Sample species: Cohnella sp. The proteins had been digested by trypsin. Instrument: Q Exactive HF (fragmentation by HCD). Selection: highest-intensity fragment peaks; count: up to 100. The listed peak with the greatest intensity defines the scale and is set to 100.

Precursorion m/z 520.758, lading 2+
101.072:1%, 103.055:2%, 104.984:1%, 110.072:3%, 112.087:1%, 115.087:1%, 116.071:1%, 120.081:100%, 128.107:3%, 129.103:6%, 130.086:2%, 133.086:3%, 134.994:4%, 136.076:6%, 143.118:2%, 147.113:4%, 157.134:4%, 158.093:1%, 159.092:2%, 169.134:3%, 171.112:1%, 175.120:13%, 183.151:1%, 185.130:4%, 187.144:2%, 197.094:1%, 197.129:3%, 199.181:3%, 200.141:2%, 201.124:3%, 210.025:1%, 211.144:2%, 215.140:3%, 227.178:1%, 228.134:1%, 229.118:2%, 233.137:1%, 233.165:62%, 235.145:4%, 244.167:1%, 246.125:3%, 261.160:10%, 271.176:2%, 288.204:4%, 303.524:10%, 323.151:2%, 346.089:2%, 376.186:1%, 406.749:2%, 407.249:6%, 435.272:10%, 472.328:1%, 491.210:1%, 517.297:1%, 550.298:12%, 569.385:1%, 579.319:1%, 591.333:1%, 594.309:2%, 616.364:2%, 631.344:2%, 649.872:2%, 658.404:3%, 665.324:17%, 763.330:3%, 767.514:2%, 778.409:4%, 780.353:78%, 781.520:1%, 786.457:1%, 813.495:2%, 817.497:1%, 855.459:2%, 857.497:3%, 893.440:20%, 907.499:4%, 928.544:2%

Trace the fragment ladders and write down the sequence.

The 2+ precursor at m/z 520.758 corresponds to a neutral mass of 1039.501 Da.

y series, C-terminal residue first, counted from water plus a proton (19.018):
y1 175.120: +156.102 = R
y2 288.204: +113.084 = L/I
y3 435.272: +147.068 = F
y4 550.298: +115.026 = D
y5 665.324: +115.026 = D
y6 780.353: +115.029 = D
y7 893.440: +113.087 = L/I
MH+ exceeds the last y ion by 147.07, corresponding to F

b ladder from the N-terminus, baseline proton = 1.007:
b2 261.160: +260.153 = a gap (could be F + L/I, in either order)
b3 376.186: +115.026 = D
b4 491.210: +115.024 = D

Answer: the peptide is FLDDDFLR, with calculated mass 1039.497 Da. The ladders do not distinguish L from I.

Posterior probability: 0.99
Annotated peaks: [(120.081, "imm. F"), (780.353, "y6"), (233.165, "a2"), (893.440, "y7"), (665.324, "y5"), (175.120, "y1"), (550.298, "y4"), (261.160, "b2"), (435.272, "y3"), (288.204, "y2"), (201.124, "internal LD-CO"), (763.330, "y6-NH3"), (271.176, "y2-NH3"), (346.089, "internal DDD"), (229.118, "internal LD"), (158.093, "y1-NH3"), (112.087, "imm. R-NH3"), (376.186, "b3"), (491.210, "b4")]